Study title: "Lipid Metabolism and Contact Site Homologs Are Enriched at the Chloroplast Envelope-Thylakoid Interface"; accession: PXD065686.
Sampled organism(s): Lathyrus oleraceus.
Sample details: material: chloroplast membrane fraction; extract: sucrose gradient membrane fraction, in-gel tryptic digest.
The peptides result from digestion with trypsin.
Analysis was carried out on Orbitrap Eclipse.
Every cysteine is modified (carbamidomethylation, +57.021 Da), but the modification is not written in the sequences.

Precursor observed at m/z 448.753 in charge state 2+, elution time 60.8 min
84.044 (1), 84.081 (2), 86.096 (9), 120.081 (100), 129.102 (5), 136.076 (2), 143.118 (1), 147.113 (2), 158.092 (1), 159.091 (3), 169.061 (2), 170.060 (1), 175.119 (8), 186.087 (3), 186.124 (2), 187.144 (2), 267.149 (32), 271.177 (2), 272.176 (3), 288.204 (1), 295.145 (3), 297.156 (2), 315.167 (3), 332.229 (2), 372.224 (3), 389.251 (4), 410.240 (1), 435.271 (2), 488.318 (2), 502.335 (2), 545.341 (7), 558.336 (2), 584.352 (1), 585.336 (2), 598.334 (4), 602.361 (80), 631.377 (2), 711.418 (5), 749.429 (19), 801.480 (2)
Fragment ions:
y1 +R	175.119
y2 +I	288.204
y3 +T	389.251
y4 +V	488.318
y5 +G	545.341
y6 +G	602.361
y7 +F	749.429
b2 +FF	295.145
y1-NH3	158.092
y2-NH3	271.177
y3-NH3	372.224
y6-H2O	584.352
y6-NH3	585.336
a2	267.149
internal-GGVT	315.167
immonium L/I	86.096
immonium F	120.081
ID: FFGGVTIR (99%)
Elemental formula: C43H65N11O10
Monoisotopic mass: 895.4916 Da
Backbone bonds with an ion: 7 of 7
Source protein: Uncharacterized protein (KIW84_015818, A0A9D5H117)
Species: Pisum sativum